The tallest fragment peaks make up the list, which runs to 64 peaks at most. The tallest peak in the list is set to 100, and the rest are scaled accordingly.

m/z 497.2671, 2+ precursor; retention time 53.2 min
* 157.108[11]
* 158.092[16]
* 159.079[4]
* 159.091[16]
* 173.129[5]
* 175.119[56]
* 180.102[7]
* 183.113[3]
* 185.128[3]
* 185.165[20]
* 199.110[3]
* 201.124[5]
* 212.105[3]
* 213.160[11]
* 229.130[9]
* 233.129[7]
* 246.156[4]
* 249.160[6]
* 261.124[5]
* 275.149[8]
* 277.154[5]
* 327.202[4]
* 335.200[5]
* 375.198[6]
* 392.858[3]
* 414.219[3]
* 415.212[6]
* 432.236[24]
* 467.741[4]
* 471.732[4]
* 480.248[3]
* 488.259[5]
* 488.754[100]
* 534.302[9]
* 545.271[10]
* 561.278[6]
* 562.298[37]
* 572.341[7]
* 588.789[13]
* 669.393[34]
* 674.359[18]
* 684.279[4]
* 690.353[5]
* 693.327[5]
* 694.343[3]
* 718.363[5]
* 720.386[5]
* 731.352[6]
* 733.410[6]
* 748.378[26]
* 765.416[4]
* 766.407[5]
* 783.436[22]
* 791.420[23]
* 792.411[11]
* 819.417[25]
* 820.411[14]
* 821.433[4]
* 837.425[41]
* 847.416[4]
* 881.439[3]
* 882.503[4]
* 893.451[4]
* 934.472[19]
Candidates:
1. RYIEWAR [very high, 99%]
Molecular formula: C46H68N14O11 | Calculated monoisotopic mass: 992.5192 Da | Backbone bonds with an ion: 6 of 6 | Observed mass: 992.520 Da | Order not fixed by the main ion series: none
Fragment annotation: precursor-NH3^2+ 488.754, y1 175.119, y6 837.425, b4 562.298, b5 748.378, b6 819.417, y3 432.236, a6 791.420, y5 674.359, y1-NH3 158.092, immonium W 159.091, y1-H2O 157.108, b4-NH3 545.271, y2-NH3 229.130, a4 534.302, y3-NH3 415.212, b5-NH3 731.352, y4 561.278, int. YI-CO 249.160, a5 720.386, precursor-H2O^2+ 488.259, int. YI 277.154, y2 246.156

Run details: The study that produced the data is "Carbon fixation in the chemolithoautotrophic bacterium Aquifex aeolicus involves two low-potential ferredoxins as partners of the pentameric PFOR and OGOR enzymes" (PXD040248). Biological source: Aquifex aeolicus. Sample details: strain: VF5; material: cells; medium: SME mineral medium with H2/CO2 and thiosulfate; time: late exponential phase; extract: soluble fraction. Digestion was done with trypsin. The measurements used Q Exactive as the mass spectrometer and HCD for fragmentation.